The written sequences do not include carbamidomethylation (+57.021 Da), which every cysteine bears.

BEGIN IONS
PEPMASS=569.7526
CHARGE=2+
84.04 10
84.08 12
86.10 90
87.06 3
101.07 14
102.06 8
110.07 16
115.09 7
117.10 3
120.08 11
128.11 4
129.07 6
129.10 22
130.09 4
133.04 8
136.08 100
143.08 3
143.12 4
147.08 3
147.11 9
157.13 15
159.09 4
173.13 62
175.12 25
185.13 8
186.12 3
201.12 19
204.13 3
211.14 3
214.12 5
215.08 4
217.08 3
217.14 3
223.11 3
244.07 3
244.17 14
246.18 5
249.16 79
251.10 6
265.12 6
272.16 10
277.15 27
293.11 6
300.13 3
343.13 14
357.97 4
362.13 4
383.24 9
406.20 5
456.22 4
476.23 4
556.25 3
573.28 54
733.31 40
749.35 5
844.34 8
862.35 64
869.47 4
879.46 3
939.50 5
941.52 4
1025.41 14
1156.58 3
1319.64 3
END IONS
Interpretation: LYECPWDR
How sure: 0.99
Modifications: only the fixed ones
Error: -0.6 ppm
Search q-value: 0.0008
Protein: Pyruvate carboxylase (NEMVEDRAFT_v1g178585, A7RIZ1)
Protein positions: 637-644
Taxon: Nematostella vectensis
Precursor neutral mass: 1137.491 Da
Assigned peaks: {"immonium E-H2O": 84.04, "immonium L/I": 86.10, "immonium E": 102.06, "immonium C(cam)": 133.04, "immonium Y": 136.08, "immonium W": 159.09, "y1": 175.12, "a2": 249.16, "int(YE-CO)": 265.12, "b2": 277.15, "int(YE)": 293.11, "b3": 406.20, "y3": 476.23, "y4-NH3": 556.25, "y4": 573.28, "y5": 733.31, "y6-H2O": 844.34, "y6": 862.35, "y7": 1025.41}

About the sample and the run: Material from Nematostella vectensis was analysed. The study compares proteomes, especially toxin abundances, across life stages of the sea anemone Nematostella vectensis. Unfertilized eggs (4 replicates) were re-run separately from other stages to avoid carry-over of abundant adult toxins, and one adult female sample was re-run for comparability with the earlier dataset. Digestion enzyme: trypsin. Spectrometer: Q Exactive. Where isotope peaks gave a fragment's charge, it was converted to its singly charged m/z.